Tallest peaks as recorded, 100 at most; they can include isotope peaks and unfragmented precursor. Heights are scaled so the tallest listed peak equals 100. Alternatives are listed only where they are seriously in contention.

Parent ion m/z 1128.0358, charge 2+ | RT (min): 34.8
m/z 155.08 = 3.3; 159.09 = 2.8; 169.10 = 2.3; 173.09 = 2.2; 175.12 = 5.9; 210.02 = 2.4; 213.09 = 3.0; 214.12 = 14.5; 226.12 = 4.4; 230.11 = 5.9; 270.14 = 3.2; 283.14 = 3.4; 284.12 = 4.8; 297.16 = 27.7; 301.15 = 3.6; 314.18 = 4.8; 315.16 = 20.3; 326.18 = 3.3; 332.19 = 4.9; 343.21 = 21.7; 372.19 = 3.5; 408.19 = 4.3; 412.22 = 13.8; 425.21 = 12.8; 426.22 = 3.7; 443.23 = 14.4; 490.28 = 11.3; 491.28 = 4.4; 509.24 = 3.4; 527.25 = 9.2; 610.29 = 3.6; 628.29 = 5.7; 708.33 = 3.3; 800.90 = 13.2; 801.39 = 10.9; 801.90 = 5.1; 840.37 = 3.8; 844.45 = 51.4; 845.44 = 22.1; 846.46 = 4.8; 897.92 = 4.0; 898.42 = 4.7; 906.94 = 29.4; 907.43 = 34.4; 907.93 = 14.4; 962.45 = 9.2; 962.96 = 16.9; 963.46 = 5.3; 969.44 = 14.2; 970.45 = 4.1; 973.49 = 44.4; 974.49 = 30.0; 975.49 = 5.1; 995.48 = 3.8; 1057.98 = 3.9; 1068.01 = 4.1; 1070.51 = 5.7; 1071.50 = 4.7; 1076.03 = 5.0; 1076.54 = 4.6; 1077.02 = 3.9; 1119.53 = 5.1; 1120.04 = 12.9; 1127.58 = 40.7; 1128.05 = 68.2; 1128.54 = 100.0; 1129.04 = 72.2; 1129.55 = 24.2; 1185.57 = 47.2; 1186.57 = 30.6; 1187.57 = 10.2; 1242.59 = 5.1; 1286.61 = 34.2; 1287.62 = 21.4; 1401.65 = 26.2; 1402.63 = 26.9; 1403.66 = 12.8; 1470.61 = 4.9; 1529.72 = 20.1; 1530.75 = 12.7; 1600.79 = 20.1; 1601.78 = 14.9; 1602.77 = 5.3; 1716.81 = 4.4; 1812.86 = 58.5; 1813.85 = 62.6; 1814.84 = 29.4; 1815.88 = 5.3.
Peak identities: 175.12 y1 +R, 343.21 y3 +PA, 490.28 y4 +F, 844.45 y7 +PWA, 973.49 y8 +E, 1185.57 y10 +PD, 1286.61 y11 +T, 1401.65 y12 +D, 1529.72 y13 +K, 1600.79 y14 +A, 800.90 y14++, 1812.86 y16 +PD, 906.94 y16++, 214.12 b3 +AAA, 315.16 b4 +T, 443.23 b5 +Q, 1070.51 b11, 326.18 y3-NH3, 897.92 y16-H2O++, 962.45 y17-NH3++, 297.16 b4-H2O, 425.21 b5-H2O, 708.33 b8-H2O, 527.25 b11-NH3++, 1119.53 precursor-NH3++, 155.08 internal AT-H2O, 169.10 internal PA, 173.09 internal AT, 213.09 internal PD, 226.12 internal QP, 230.11 internal TQ, 283.14 internal ATQ-H2O, 284.12 internal PDA, 301.15 internal ATQ, 372.19 internal AATQ, 412.22 internal PDAK, 628.29 internal PDAKDT, 159.09 imm(W), 426.22 b5-H2O M+1, 491.28 y4 M+1, 898.42 y16-H2O++ M+1, 962.96 y17-NH3++ M+1, 963.46 y17-NH3++ M+2, 974.49 y8 M+1, 1071.50 b11 M+1, 1120.04 precursor-NH3++ M+1, 1186.57 y10 M+1, 1187.57 y10 M+2, 1287.62 y11 M+1, 1601.78 y14 M+1, 1813.85 y16 M+1, 1814.84 y16 M+2
Peptide: AAATQPDAKDTPDEPWAFPAR [90%]
Elemental formula: C100H147N27O33
Theoretical neutral mass: 2254.0655 Da
Precursor error: -3.7 ppm
Bond coverage: 13 of 20
From protein: Staphylococcal nuclease domain-containing protein 1 (SND1, Q7KZF4)
Location: 63-83
Protein's organism: Homo sapiens
Measured neutral mass: 2254.057 Da
Order taken from the database: P6-D7, P12-D13, P15-A17, P19-A20

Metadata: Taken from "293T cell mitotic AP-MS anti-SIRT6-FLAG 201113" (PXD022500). Source species: Homo sapiens. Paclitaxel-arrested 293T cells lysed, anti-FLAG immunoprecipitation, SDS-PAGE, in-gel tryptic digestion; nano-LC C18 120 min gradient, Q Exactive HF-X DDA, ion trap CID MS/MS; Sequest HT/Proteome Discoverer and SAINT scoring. Sample details: strain: HEK293T; material: cells; treatment: paclitaxel (mitotic arrest); time: mitosis; medium: DMEM with 10% fetal bovine serum; extract: anti-FLAG immunoprecipitation, in-gel digest. Enzyme used for proteolysis: trypsin. Method used for fragmentation: HCD.